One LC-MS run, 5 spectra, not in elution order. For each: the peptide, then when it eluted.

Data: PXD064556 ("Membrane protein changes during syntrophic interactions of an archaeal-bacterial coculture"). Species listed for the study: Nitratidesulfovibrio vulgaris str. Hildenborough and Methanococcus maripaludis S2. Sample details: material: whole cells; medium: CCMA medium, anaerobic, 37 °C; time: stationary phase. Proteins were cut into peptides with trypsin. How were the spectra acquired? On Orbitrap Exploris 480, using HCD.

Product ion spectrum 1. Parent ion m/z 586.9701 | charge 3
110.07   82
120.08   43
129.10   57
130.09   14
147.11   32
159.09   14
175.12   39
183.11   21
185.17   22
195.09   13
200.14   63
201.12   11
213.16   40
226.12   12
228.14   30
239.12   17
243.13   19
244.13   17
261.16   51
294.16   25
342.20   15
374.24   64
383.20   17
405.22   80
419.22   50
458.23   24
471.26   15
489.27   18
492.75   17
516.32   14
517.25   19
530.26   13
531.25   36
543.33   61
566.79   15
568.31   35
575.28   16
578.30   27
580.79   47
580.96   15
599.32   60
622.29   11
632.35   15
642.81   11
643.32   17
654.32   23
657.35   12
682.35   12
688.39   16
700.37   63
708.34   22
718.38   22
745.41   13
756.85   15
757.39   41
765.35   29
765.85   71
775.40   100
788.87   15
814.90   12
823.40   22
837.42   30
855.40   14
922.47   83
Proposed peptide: LVRDDTHFGSDELVR
Probability correct: 99%
Fragment assignments: 775.40 = y7 | 922.47 = y8 | 110.07 = imm(H) | 700.37 = b6 | 599.32 = b5 | 419.22 = b7 2+ | 580.79 = y10 2+ | 120.08 = imm(F) | 757.39 = y7-H2O | 213.16 = b2 | 175.12 = y1 | 837.42 = b7 | 765.35 = y13-NH3 2+ | 823.40 = y14 2+ | 718.38 = y6 | 185.17 = a2 | 243.13 = int. EL | 492.75 = b8 2+ | 239.12 = int. TH | 580.96 = p-H2O 3+ | 342.20 = int. ELV | 814.90 = y14-NH3 2+ | 682.35 = b6-H2O | 622.29 = b11 2+
Retention time: 18.9 min

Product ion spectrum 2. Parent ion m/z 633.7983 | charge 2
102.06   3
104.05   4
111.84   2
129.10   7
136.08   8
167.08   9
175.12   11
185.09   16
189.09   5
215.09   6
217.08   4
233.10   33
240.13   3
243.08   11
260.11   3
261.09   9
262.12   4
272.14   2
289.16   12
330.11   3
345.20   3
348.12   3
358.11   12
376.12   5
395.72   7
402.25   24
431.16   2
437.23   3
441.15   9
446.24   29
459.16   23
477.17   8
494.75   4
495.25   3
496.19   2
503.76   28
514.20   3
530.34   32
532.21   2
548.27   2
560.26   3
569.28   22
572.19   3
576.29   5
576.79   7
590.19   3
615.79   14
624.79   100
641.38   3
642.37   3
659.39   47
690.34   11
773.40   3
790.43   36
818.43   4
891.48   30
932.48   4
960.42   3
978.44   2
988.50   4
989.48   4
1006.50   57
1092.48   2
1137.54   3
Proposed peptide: EMDTMEKLNR
Probability correct: 99%
Fragment assignments: 624.79 = p-H2O 2+ | 1006.50 = y8 | 659.39 = y5 | 790.43 = y6 | 233.10 = a2 | 530.34 = y4 | 891.48 = y7 | 446.24 = y7 2+ | 503.76 = y8 2+ | 402.25 = y3 | 459.16 = b4-H2O | 569.28 = y9 2+ | 289.16 = y2 | 358.11 = b3-H2O | 243.08 = b2-H2O | 175.12 = y1 | 261.09 = b2 | 477.17 = b4 | 395.72 = y6 2+ | 189.09 = int. DT-CO | 376.12 = b3 | 989.48 = y8-NH3 | 494.75 = y8-H2O 2+ | 988.50 = y8-H2O | 104.05 = imm(M) | 217.08 = int. DT | 102.06 = a1 | 773.40 = y6-NH3 | 590.19 = b5-H2O | 348.12 = a3 | 960.42 = b8-H2O | 642.37 = y5-NH3 | 1137.54 = y9 | 437.23 = y7-H2O 2+ | 495.25 = y8-NH3 2+ | 272.14 = y2-NH3 | 1092.48 = b9 | 978.44 = b8
Retention time: 14.1 min

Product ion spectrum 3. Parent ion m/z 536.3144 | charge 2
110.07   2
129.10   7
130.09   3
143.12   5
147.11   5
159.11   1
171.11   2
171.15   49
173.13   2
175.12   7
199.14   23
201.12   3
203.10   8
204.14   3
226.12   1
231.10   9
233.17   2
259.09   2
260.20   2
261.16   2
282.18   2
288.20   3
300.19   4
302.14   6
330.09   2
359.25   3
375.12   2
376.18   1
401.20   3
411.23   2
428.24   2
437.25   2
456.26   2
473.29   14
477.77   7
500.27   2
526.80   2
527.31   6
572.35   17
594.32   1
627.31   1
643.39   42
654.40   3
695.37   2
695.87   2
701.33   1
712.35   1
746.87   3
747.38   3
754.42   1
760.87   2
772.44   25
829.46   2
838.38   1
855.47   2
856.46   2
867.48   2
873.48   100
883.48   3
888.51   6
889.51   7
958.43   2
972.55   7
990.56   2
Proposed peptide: VVTEAVNAIR
Probability correct: 99%
Fragment assignments: 873.48 = y8 | 171.15 = a2 | 643.39 = y6 | 772.44 = y7 | 199.14 = b2 | 572.35 = y5 | 473.29 = y4 | 231.10 = int. TE | 203.10 = int. TE-CO | 972.55 = y9 | 477.77 = y9-H2O 2+ | 175.12 = y1 | 527.31 = p-H2O 2+ | 302.14 = int. TEA | 143.12 = int. AV-CO | 300.19 = b3 | 401.20 = int. VTEA | 288.20 = y2 | 201.12 = int. VT | 359.25 = y3 | 855.47 = y8-H2O | 437.25 = y8 2+ | 171.11 = int. AV | 428.24 = y8-H2O 2+ | 695.37 = b7-H2O | 173.13 = int. VT-CO | 282.18 = b3-H2O | 856.46 = y8-NH3 | 500.27 = b5 | 411.23 = b4-H2O | 456.26 = y4-NH3 | 754.42 = y7-H2O
Retention time: 17.8 min

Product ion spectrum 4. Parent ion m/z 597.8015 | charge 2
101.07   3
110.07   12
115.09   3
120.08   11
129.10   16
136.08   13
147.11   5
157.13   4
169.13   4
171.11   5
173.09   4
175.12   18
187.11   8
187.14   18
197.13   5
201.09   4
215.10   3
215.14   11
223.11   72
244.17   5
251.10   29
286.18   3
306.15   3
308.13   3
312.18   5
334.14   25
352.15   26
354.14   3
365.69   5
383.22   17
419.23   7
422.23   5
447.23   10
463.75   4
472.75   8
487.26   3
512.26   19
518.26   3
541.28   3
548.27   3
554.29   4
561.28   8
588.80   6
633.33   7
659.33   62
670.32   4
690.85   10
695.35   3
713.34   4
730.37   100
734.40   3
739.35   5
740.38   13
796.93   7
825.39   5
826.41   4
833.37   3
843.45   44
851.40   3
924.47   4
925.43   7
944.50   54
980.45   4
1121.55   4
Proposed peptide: SYTLAFEAHR
Probability correct: 99%
Fragment assignments: 730.37 = y6 | 223.11 = a2 | 659.33 = y5 | 944.50 = y8 | 843.45 = y7 | 251.10 = b2 | 352.15 = b3 | 334.14 = b3-H2O | 512.26 = y4 | 175.12 = y1 | 187.14 = int. TL-CO | 383.22 = y3 | 136.08 = imm(Y) | 110.07 = imm(H) | 215.14 = int. TL | 120.08 = imm(F) | 447.23 = b4-H2O | 472.75 = y8 2+ | 588.80 = p-H2O 2+ | 365.69 = y6 2+ | 422.23 = y7 2+ | 312.18 = y2 | 197.13 = int. TL-H2O | 173.09 = int. EA-CO | 713.34 = y6-NH3 | 463.75 = y8-H2O 2+ | 554.29 = y9 2+ | 201.09 = int. EA | 518.26 = b5-H2O | 286.18 = int. TLA
Retention time: 21.7 min

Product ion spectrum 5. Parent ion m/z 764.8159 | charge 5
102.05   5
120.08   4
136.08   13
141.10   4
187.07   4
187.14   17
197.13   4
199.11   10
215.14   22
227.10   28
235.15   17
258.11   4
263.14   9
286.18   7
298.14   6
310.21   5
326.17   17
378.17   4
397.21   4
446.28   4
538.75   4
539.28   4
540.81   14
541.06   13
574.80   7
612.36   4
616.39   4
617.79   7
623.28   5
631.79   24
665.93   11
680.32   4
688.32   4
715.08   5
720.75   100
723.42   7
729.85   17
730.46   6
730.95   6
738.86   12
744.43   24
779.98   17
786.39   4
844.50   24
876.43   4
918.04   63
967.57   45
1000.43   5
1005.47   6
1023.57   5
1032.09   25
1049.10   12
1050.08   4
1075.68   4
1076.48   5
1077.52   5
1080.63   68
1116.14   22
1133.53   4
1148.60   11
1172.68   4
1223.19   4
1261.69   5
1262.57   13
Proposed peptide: VYDQNKQEAGEITLAPEVFEVEVRPEILHLVVR
Probability correct: 99%
Fragment assignments: 720.75 = y18 3+ | 1080.63 = y18 2+ | 918.04 = y15 2+ | 967.57 = y16 2+ | 227.10 = int. PE | 1032.09 = y17 2+ | 744.43 = y19 3+ | 631.79 = b11 2+ | 844.50 = y14 2+ | 215.14 = int. IT | 1116.14 = y19 2+ | 235.15 = a2 | 779.98 = y13 2+ | 326.17 = int. PEV | 729.85 = b13-H2O 2+ | 187.14 = int. IT-CO | 1262.57 = b11 | 136.08 = imm(Y) | 738.86 = b13 2+ | 665.93 = y11 2+ | 199.11 = int. PE-CO | 263.14 = b2 | 286.18 = int. TLA | 1005.47 = b8 | 298.14 = int. APE | 623.28 = b11-NH3 2+ | 102.05 = imm(E) | 1023.57 = y17-NH3 2+ | 120.08 = imm(F) | 688.32 = b12 2+ | 258.11 = int. QE | 1133.53 = b10 | 1172.68 = y20 2+ | 397.21 = int. APEV | 876.43 = b7 | 187.07 = int. GE | 616.39 = y10 2+ | 1075.68 = y9 | 786.39 = b14-H2O 2+ | 378.17 = b3 | 612.36 = y15 3+ | 197.13 = int. IT-H2O | 538.75 = b9 2+ | 1223.19 = y21 2+
Retention time: 44.2 min